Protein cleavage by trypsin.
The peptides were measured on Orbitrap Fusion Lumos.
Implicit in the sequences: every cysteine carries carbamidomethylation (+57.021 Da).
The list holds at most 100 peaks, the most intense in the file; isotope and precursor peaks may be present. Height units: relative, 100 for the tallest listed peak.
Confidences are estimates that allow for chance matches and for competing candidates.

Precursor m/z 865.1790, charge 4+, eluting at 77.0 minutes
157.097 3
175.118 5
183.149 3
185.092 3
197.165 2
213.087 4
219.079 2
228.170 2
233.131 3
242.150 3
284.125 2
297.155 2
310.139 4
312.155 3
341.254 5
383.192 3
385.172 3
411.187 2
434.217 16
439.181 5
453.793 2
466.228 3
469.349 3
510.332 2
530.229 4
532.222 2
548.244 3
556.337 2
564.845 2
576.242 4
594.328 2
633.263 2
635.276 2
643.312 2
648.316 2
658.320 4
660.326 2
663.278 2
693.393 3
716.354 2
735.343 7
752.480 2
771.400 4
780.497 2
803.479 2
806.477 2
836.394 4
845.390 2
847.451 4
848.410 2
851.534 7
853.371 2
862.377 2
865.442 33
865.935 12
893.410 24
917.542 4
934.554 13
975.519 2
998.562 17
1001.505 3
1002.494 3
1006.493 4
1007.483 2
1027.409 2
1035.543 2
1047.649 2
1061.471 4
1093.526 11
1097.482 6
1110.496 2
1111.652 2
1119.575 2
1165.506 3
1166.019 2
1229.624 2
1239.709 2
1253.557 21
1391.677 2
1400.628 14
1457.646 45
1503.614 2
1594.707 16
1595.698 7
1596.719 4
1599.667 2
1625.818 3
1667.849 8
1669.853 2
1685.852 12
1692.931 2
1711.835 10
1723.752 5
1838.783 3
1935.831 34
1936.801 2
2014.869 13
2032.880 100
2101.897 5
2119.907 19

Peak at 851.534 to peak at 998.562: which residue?
The spacing comes out at 147.028. That corresponds to methionine (M) with oxidation, residue mass 147.035.

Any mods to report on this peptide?
Yes, modified as follows: oxidation on M9.

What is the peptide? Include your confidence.
KIVKPDVAM[Oxidation]IQVSPPDEHGFCSLGTSVDCVR
Match probability: 99%
Not ruled out: none close

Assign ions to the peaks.
157.097 int(SP-CO); 175.118 y1; 185.092 int(SP); 213.087 int(PD); 219.079 int(AM[Oxidation]); 228.170 int(VK); 242.150 int(IQ); 310.139 int(PPD); 312.155 int(PDV); 341.254 b3; 383.192 int(PDVA); 434.217 y3; 439.181 int(PPDE); 469.349 b4; 530.229 int(PDVAM[Oxidation]); 532.222 y4-NH3; 576.242 int(PPDEH); 633.263 int(PPDEHG); 643.312 int(PDVAM[Oxidation]I); 648.316 y5; 735.343 y6; 780.497 b7; 836.394 y7; 851.534 b8; 853.371 y15-H2O 2+; 862.377 y15 2+; 893.410 y8; 998.562 b9; 1006.493 y9; 1047.649 b10-CH4SO; 1093.526 y10; 1111.652 b10; 1165.506 y21-NH3 2+; 1239.709 b11; 1253.557 y11; 1400.628 y12; 1457.646 y13; 1594.707 y14; 1595.698 y14 M+1; 1723.752 y15; 1838.783 y16; 1935.831 y17; 2014.869 y18-H2O; 2032.880 y18; 2101.897 y19-H2O; 2119.907 y19

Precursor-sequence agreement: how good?
The m/z calculates to 865.1783, so the error is +0.8 ppm.

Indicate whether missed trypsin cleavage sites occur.
Missed after K1; count 1.

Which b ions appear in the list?
b3, b4, b7, b8, b9, b10 and b11.

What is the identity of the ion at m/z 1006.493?
Identity of m/z 1006.493: y9 - the last 9 residues (LGTSVDCVR), charge 1+.